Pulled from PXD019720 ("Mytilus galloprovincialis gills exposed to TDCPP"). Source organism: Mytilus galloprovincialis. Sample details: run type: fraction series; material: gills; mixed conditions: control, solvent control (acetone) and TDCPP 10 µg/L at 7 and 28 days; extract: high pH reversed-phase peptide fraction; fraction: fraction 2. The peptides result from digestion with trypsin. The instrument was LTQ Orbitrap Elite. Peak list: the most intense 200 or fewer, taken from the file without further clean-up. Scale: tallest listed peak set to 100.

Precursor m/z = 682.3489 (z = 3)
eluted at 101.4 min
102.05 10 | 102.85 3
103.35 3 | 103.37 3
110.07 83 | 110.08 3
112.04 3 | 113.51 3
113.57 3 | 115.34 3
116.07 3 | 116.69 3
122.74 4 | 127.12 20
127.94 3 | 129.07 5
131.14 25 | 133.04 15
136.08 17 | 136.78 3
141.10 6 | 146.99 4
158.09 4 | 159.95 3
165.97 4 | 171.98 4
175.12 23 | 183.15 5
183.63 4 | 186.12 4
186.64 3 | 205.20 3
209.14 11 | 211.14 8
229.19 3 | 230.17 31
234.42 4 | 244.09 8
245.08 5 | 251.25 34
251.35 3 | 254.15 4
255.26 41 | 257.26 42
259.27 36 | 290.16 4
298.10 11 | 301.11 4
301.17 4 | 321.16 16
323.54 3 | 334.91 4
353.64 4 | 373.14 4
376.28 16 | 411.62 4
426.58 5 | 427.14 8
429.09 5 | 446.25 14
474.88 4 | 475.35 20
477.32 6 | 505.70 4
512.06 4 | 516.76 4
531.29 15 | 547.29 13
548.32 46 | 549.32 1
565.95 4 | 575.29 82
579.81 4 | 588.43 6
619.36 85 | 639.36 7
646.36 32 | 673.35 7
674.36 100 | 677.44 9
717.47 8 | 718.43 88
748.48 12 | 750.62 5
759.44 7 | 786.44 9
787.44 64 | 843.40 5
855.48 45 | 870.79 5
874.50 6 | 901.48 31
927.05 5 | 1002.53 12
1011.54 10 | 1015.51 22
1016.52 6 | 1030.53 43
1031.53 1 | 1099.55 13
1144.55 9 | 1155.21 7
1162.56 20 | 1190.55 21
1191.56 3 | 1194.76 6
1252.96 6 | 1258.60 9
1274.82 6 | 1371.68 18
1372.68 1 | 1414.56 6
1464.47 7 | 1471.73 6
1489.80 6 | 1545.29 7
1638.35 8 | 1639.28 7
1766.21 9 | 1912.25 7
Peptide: [+229.1629]-SEEVLNEC[+57.0215]HVAPIYR, firm
Modifications: a TMT 6/10/11-plex tag on the N-terminus and carbamidomethylation on C8 | Calculated monoisotopic mass: 2044.0251 Da | Precursor mass error: -0.1 ppm | Cleavages seen: 11 of 14 | Protein: P-type domain-containing protein (MGAL_10B015220, A0A8B6D9K2) | Residues: 111-125 | Observed mass: 2044.025 Da | Peptide ends: one end was not made by the enzyme | Residues whose order the peaks leave open: S1-E2, P12-Y14
Fragment assignments: y1 (175.12); y4 (548.32); y5 (619.36); y6 (718.43); y7 (855.48); y8 (1015.51); y9 (1144.55); y10 (1258.60); y11 (1371.68); b2 (446.25); b3 (575.29); b4 (674.36); b5 (787.44); b6 (901.48); b7 (1030.53); b8 (1190.55); y1-NH3 (158.09); y2-NH3 (321.16); y4-NH3 (531.29); a3 (547.29); a4 (646.36); a5 (759.44); a7 (1002.53); a8 (1162.56); int PI-CO (183.15); int PI (211.14); int NE (244.09); int C[+57.0215]H (298.10); int EC[+57.0215]H (427.14); immonium E (102.05); immonium H (110.07); immonium C(cam) (133.04); immonium Y (136.08); intact tag (230.17); tag reporter (127.12); tag reporter (131.14); y4 iso1 (549.32); y8 iso1 (1016.52); b7 iso1 (1031.53); b8 iso1 (1191.56); y11 iso1 (1372.68)